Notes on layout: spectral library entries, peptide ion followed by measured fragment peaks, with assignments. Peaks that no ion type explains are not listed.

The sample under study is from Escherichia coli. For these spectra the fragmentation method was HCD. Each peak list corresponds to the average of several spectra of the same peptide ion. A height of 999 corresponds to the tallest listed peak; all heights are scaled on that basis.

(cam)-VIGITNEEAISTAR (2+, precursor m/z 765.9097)
129.102(999) [a1]
143.118(33) [int. IG-CO]
171.113(27) [int. IG]
175.119(66) [y1]
242.186(937) [a2]
246.156(19) [y2]
270.181(188) [b2]
272.160(26) [int. GIT]
327.202(544) [b3]
347.203(20) [y3]
412.291(22) [a4]
434.235(112) [y4]
440.286(37) [b4]
547.319(45) [y5]
618.357(91) [y6]
747.399(98) [y7]
876.441(69) [y8]
990.485(143) [y9]
1074.509(18) [y10-NH3]
1091.532(412) [y10]
1204.616(79) [y11]
1243.626(26) [y12-H2O]
1244.615(49) [y12-NH3]
1261.637(691) [y12]
1374.720(54) [y13]
Probability: 0.99

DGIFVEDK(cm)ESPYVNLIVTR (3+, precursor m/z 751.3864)
173.056(98) [b2]
175.118(195) [y1]
219.149(164) [int. FV-CO]
233.128(223) [int. PY-CO]
245.076(104) [int. ED]
247.144(102) [int. FV]
258.144(312) [a3]
261.123(185) [int. PY]
276.166(154) [y2]
286.139(759) [b3]
375.234(435) [y3]
433.207(194) [b4]
488.318(637) [y4]
537.818(168) [y9^2]
601.404(315) [y5]
715.445(999) [y6]
814.514(521) [y7]
851.942(145) [y14-H2O^2]
977.581(227) [y8]
1074.629(789) [y9]
1161.666(506) [y10]
1290.702(268) [y11]
Probability: 0.99